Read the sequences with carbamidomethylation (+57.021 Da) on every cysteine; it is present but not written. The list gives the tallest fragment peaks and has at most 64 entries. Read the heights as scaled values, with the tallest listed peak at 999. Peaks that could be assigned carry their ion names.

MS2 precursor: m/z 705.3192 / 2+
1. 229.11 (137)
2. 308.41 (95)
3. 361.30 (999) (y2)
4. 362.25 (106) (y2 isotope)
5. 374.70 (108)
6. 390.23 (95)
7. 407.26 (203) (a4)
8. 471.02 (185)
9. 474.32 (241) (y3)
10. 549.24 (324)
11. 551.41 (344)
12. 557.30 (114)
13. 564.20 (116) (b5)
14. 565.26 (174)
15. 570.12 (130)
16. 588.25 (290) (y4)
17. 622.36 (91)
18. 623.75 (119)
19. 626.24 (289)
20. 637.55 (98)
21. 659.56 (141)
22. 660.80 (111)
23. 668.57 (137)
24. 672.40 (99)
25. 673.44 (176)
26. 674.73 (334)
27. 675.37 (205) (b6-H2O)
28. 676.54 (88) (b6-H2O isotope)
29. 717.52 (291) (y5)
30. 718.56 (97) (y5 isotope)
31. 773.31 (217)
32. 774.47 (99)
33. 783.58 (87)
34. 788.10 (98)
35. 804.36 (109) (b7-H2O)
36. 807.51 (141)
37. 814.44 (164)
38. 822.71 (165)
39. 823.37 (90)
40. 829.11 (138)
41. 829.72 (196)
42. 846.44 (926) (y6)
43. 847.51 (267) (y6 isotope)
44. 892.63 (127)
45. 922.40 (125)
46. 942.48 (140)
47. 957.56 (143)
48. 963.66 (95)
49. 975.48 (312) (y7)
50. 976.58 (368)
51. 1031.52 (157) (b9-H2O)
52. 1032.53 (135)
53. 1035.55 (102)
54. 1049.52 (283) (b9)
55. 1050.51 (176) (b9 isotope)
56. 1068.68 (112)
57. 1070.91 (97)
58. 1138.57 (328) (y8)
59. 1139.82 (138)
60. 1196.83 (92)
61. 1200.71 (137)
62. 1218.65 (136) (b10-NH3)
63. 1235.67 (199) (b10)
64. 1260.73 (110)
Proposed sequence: GDVYEEENIWR, high, 99%
Modifications: none
Elemental formula: C62H88N16O22
Error: -1.5 ppm
Backbone bonds with an ion: 8 of 10
Precursor neutral mass: 1408.624 Da
Order not fixed by the main ion series: G1-V3

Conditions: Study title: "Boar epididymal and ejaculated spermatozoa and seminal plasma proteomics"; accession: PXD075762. The sample analysed here came from Sus scrofa domesticus. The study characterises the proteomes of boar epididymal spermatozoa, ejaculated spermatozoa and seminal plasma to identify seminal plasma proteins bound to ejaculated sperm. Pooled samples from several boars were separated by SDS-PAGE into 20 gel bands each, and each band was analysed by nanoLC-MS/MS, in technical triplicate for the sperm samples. Recorded for this sample: strain: Pietrain; material: epididymal spermatozoa; health: mature fertile; fraction: gel band 17; extract: SDS extraction, SDS-PAGE in-gel tryptic digest. The protease used was trypsin. Which instrument and fragmentation? LTQ Orbitrap Velos and CID. Expect fragment mass errors of up to 0.5 m/z.